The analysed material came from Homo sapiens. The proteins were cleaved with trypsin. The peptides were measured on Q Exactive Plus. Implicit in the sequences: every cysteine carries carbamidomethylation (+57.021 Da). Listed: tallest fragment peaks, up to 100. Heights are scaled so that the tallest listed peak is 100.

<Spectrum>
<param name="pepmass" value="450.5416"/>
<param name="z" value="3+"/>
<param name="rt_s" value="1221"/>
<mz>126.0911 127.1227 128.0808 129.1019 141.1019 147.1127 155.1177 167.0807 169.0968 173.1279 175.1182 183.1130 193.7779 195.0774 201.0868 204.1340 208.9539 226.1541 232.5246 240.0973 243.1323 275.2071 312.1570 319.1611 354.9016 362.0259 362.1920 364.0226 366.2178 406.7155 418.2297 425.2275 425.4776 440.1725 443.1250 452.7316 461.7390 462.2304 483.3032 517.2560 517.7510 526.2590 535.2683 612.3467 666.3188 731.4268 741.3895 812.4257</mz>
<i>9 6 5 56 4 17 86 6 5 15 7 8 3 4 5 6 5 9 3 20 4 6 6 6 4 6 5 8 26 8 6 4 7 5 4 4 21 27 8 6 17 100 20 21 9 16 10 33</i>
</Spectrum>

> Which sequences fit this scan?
{"S(ph)IEQAEEAHKK": "confident"}

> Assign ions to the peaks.
129.1019: y1-18, 147.1127: y1, 183.1130: b2-98, 201.0868: AE internal, 243.1323: IE internal, 275.2071: y2, 312.1570: b3-98, 362.1920: y6-18^2, 406.7155: y7^2, 461.7390: y8-18^2, 462.2304: y8-17^2, 483.3032: y4, 526.2590: y9-18^2, 535.2683: y9^2, 612.3467: y5, 741.3895: y6, 812.4257: y7

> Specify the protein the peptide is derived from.
Transcription factor HIVEP2 (HIVEP2, P31629), residues 169 to 179.

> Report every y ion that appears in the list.
y1, y2, y4, y5, y6, y7 and y9.

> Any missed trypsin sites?
1, on the C-terminal side of K10.